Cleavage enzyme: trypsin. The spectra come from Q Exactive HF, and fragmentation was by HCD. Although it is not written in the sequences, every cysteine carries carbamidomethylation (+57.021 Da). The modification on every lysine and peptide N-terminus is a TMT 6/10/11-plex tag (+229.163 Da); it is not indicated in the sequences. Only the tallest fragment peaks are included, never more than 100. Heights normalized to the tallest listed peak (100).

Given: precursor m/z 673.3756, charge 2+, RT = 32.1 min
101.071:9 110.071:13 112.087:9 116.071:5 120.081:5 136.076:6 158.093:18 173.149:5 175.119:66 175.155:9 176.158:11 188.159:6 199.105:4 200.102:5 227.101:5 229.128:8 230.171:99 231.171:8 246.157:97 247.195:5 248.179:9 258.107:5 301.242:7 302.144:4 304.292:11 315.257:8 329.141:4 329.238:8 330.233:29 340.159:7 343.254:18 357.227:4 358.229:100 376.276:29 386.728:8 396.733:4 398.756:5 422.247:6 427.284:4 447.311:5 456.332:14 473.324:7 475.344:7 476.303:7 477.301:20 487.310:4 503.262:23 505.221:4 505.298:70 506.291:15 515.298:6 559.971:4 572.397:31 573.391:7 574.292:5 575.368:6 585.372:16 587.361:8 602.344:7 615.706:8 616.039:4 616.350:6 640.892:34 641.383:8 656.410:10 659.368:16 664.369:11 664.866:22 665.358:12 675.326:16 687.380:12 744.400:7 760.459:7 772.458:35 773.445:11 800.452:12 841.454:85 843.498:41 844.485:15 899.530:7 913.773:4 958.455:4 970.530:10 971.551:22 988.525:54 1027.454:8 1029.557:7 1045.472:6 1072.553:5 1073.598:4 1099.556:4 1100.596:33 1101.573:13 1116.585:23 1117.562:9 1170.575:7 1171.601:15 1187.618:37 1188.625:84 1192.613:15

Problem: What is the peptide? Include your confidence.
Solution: QFPGLAQEAR
Assignment confidence: 99%

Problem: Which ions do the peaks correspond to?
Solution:
b1	358.229
tag ion	230.171
y2	246.157
y8	841.454
b2	505.298
y1	175.119
y9	988.525
b6	843.498
b5	772.458
b8	1100.596
a1	330.233
y4	503.262
b7	971.551
prec-NH3^2+	664.866
a2	477.301
y1-NH3	158.093
b4	659.368
y6	687.380
prec-H2O^2+	664.369
immonium R-NH3	112.087
immonium Q	101.071
y2-NH3	229.128
b3	602.344
y7	744.400
int AQ	200.102
int QE	258.107
y5	574.292
immonium F	120.081

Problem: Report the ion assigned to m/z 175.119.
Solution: m/z 175.119 is assigned as y1, that is, the last residue (R), charge 1+.

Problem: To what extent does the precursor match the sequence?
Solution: m/z (calc) = 673.3749; error = +1.0 ppm.